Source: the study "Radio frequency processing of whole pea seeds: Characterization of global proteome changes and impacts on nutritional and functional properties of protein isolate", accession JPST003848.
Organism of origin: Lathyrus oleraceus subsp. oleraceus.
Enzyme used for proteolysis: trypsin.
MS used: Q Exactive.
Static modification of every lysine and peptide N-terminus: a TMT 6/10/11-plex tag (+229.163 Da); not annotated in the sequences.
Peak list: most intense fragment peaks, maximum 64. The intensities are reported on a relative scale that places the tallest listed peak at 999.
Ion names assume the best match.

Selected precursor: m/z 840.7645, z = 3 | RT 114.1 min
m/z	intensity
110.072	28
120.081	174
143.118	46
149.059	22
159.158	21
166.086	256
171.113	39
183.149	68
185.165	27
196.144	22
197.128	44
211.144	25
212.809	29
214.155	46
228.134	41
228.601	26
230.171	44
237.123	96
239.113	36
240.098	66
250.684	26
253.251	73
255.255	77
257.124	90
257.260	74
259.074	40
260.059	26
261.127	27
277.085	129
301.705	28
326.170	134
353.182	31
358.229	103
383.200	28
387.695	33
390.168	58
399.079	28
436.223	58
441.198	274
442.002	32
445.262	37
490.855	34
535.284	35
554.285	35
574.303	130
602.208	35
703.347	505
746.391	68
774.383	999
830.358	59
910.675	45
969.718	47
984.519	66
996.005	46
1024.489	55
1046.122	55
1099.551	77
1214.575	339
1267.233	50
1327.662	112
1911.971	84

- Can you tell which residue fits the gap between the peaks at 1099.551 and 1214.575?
  The residue matching the gap of 115.024 is aspartate (D), residue mass 115.027.

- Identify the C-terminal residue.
  It is phenylalanine (F).

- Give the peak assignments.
  y1 +F at 166.086 | y2 +A at 237.123 | b1 +Q at 358.229 | b2 +S at 445.262 | b3 +E at 574.303 | b4 +E at 703.347 | b5 +A at 774.383 | b7 +PI at 984.519 | b8 +D at 1099.551 | b9 +D at 1214.575 | b10 +L at 1327.662 | a5 at 746.391 | int. VA-CO at 143.118 | int. VA at 171.113 | int. PI-CO at 183.149 | int. PI at 211.144 | int. VQ at 228.134 | int. QQ at 257.124 | int. M[Oxidation]E-H2O at 259.074 | int. LM[Oxidation] at 261.127 | int. M[Oxidation]E at 277.085 | int. PID at 326.170 | int. LM[Oxidation]E at 390.168 | int. PIDD at 441.198 | int. PIDDL at 554.285 | F immonium at 120.081 | whole tag at 230.171

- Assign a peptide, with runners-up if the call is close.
  QSEEAPIDDLM[Oxidation]ELVQQIVAF, 99%

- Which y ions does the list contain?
  y1 and y2.